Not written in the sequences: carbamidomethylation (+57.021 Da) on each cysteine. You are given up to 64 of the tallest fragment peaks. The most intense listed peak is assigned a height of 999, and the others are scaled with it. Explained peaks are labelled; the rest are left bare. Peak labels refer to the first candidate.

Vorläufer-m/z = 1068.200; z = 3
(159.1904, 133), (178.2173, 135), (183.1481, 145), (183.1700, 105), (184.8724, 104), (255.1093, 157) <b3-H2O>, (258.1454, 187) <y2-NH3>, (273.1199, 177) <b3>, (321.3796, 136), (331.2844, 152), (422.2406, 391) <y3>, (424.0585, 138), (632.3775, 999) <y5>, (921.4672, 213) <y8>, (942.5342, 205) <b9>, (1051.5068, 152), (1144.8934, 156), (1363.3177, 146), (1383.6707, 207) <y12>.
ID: GNTVTIDKIEGFSSGAIEFSVESSDPLFQK, probability 0.60
Neutral mass: 3201.578 Da

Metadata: Organism(s): Flavobacterium johnsoniae UW101. Sample conditions: strain: UW101; extract: SDS-PAGE gel bands, trypsin digest. Enzyme used for proteolysis: trypsin. Data were collected on Orbitrap Fusion Lumos.